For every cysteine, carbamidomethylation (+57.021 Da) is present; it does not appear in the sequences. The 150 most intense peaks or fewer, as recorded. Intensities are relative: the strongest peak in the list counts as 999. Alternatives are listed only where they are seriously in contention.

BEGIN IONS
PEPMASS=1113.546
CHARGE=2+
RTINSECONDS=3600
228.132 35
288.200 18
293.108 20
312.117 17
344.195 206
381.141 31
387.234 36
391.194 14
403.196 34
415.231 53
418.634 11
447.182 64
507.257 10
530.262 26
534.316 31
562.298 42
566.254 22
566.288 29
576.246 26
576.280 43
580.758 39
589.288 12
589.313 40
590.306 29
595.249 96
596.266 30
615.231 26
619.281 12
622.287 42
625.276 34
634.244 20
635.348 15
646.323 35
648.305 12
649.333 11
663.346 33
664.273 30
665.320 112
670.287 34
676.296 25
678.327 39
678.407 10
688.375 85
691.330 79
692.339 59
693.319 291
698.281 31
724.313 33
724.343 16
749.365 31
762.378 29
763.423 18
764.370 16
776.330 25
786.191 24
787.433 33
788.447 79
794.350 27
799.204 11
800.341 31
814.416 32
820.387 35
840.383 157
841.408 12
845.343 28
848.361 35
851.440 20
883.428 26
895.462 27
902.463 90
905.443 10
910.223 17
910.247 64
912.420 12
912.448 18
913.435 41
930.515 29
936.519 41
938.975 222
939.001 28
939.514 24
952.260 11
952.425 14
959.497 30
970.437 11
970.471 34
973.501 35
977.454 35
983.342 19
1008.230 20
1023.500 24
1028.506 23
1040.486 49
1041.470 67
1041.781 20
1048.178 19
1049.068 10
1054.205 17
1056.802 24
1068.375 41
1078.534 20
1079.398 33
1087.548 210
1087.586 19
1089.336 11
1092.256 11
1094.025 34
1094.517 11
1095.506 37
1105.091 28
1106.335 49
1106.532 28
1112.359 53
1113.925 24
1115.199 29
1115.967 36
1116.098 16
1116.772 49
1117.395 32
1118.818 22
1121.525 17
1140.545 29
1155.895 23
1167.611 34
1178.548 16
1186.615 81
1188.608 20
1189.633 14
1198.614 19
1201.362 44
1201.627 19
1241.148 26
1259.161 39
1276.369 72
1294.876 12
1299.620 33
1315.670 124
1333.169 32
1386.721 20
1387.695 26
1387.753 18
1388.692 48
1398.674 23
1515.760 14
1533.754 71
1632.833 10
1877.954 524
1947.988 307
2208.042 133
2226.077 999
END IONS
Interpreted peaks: y2 = 288.200; y4 = 589.313; y5 = 688.375; y6 = 787.433; y7 = 902.463; y8 = 973.501; y9 = 1087.548; y10 = 1186.615; y11 = 1315.670; y13 = 1533.754; y14 = 1632.833; y16++ = 938.975; y17 = 1947.988; b4 = 447.182; b6 = 693.319; b7 = 840.383; b9 = 1040.486; y11-H2O++ = 649.333; y13-H2O = 1515.760; y18-NH3++ = 1023.500; b5-H2O = 576.246; b10-H2O = 1121.525; a6 = 665.320; prec = 2226.077; int. PFV = 344.195; int. APFV = 415.231; int. PFVFA = 562.298
Possible sequences: {"YDAPFVFAEVNADVVDWIR": "99%"}
Modified residues: none
Calculated mass: 2225.0793 Da
Explained intensity: 45%
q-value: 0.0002
Protein: Protein-glutamine gamma-glutamyltransferase 2 (Tgm2, P21981)
Position in protein: 388-406
Organism: Mus musculus
Residues the ladder does not order: Y1-D2, D16-W17, I18-R19

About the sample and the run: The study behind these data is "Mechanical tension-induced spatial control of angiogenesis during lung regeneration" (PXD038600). Sample from Mus musculus. Experimental condition: strain: C57BL/6; material: lung; extract: extracellular matrix. Digested with trypsin. Run on Q Exactive HF.